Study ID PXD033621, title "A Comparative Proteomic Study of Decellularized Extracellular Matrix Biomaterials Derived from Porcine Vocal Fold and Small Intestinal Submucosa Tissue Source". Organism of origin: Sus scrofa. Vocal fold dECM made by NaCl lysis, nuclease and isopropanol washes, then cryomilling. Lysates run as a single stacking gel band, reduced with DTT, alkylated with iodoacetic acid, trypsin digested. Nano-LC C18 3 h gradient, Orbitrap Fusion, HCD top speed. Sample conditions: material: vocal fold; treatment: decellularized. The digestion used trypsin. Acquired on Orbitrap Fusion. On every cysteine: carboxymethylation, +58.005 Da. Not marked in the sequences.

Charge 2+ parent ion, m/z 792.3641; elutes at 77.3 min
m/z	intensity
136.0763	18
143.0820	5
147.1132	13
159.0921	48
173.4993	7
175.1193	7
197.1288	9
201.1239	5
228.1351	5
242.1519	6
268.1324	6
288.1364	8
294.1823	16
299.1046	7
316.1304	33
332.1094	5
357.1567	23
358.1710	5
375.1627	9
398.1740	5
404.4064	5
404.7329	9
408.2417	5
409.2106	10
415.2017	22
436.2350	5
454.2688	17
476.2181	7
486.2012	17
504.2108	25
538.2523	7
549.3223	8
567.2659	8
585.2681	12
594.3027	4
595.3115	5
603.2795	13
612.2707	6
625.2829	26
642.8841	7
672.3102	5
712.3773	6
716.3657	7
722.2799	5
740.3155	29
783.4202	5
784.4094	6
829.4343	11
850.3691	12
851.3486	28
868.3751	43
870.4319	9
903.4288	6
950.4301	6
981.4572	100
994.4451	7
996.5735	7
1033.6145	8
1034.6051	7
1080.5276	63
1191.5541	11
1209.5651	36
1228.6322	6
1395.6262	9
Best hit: STWEVIQDSEDFK (near certain, 99%)
Modifications: none; Intensity explained: 71%; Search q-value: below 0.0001; Precursor neutral mass: 1582.714 Da; Stretches of unproven order: S1-W3
Marked peaks: 147.1132 (y1 +K); 294.1823 (y2 +F); 409.2106 (y3 +D); 538.2523 (y4 +E); 625.2829 (y5 +S); 740.3155 (y6 +D); 868.3751 (y7 +Q); 981.4572 (y8 +I); 1080.5276 (y9 +V); 1209.5651 (y10 +E); 375.1627 (b3 +STW); 504.2108 (b4 +E); 603.2795 (b5 +V); 716.3657 (b6 +I); 850.3691 (y7-H2O); 851.3486 (y7-NH3); 1191.5541 (y10-H2O); 357.1567 (b3-H2O); 486.2012 (b4-H2O); 585.2681 (b5-H2O); 476.2181 (a4); 242.1519 (internal-IQ); 288.1364 (internal-TW); 316.1304 (internal-WE); 332.1094 (internal-DSE); 415.2017 (internal-WEV); 159.0921 (imm(W))
Likely co-fragmented peptide: GLQHLYALVLVNNK (2+, m/z 791.46): 436.2350 (b4); 712.3773 (b6); 783.4202 (b7); 1033.6145 (y9)